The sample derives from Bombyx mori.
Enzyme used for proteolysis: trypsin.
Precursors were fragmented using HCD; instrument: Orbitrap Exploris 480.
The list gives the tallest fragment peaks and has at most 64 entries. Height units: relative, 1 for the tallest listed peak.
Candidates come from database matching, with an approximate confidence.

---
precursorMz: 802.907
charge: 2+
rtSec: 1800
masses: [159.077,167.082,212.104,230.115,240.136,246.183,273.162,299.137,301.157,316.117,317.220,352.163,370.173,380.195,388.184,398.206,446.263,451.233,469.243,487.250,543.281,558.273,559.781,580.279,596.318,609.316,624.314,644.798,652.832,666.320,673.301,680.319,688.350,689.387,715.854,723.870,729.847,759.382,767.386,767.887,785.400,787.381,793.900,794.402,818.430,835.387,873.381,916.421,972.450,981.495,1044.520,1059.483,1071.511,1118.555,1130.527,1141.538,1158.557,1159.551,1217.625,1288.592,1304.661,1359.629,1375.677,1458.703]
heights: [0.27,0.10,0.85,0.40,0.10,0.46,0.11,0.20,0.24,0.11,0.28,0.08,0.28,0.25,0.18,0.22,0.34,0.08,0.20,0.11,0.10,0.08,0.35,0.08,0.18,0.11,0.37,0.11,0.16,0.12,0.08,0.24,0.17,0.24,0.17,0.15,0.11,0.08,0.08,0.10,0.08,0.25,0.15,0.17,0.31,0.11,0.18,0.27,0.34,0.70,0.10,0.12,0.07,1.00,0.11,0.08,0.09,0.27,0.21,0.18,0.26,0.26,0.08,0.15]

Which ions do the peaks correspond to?
246.18 -> y2 +VK, 317.22 -> y3 +A, 446.26 -> y4 +E, 689.39 -> y6 +KD, 818.43 -> y7 +E, 981.50 -> y8 +Y, 1118.56 -> y9 +H, 559.78 -> y9^2, 1217.63 -> y10 +V, 609.32 -> y10^2, 1304.66 -> y11 +S, 652.83 -> y11^2, 688.35 -> y12^2 +A, 723.87 -> y13^2 +A, 767.39 -> y14^2 +S, 159.08 -> b2 +AS, 230.12 -> b3 +A, 388.18 -> b5 +AS, 487.25 -> b6 +V, 624.31 -> b7 +H, 787.38 -> b8 +Y, 916.42 -> b9 +E, 1044.52 -> b10 +K, 1159.55 -> b11 +D, 580.28 -> b11^2, 1288.59 -> b12 +E, 644.80 -> b12^2, 1359.63 -> b13 +A, 680.32 -> b13^2, 1458.70 -> b14 +V, 729.85 -> b14^2, 543.28 -> y5-18, 212.10 -> b3-18, 370.17 -> b5-18, 469.24 -> b6-18, 1141.54 -> b11-18, 596.32 -> a7, 759.38 -> a8, 793.90 -> precursor-18^2, 316.12 -> internal-DEA, 558.27 -> internal-HYEK, 767.89 -> y14^2 isotope, 794.40 -> precursor-18^2 isotope

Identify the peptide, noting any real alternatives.
- ASAASVHYEKDEAVK	very strong